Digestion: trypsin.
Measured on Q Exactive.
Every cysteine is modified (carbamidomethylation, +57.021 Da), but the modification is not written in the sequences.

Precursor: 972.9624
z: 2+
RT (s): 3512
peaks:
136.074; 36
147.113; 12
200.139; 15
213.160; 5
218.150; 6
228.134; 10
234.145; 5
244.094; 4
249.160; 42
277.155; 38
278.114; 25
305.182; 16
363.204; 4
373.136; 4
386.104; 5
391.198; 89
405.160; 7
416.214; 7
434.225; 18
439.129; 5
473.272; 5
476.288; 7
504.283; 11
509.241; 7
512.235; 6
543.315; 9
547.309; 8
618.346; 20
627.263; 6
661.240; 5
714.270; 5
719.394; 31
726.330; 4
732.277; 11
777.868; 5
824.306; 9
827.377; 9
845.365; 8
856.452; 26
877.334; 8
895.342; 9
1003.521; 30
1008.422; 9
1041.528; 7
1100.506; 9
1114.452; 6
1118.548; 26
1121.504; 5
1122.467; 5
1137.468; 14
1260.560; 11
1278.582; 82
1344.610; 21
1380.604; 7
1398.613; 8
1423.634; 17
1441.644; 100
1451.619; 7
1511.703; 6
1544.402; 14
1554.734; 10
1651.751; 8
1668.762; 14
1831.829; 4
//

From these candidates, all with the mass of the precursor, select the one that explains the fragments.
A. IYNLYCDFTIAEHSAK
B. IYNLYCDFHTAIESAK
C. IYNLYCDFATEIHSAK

Option B. The number of matched b and y ions is 16 for A, 22 for B and 16 for C.

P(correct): 99%
Assignments:
1441.644 → y12+
391.198 → b3+
1278.582 → y11+
249.160 → a2+
277.155 → b2+
136.074 → imm Y
719.394 → y7+
1003.521 → y9+
856.452 → y8+
1118.548 → y10+
278.114 → internal YN
618.346 → y6+
434.225 → y4+
1423.634 → y12-H2O+
305.182 → y3+
200.139 → y2-H2O+
1668.762 → y14+
147.113 → y1+
504.283 → b4+
1260.560 → y11-H2O+
1554.734 → y13+
228.134 → internal NL
827.377 → b6+
547.309 → y5+
1398.613 → b11+
1651.751 → y14-NH3+
1380.604 → b11-H2O+
476.288 → a4+
416.214 → y4-H2O+
1511.703 → b12+
218.150 → y2+
777.868 → y13++
439.129 → internal YCD
363.204 → a3+
1831.829 → y15+
Likely interfering peptide: QDEAGTPFCITVDYDSK (2+), giving y2+ 234.145, b2+ 244.094, b3+ 373.136, y4+ 512.235, y5+ 627.263, y6+ 726.330, y11+ 1344.610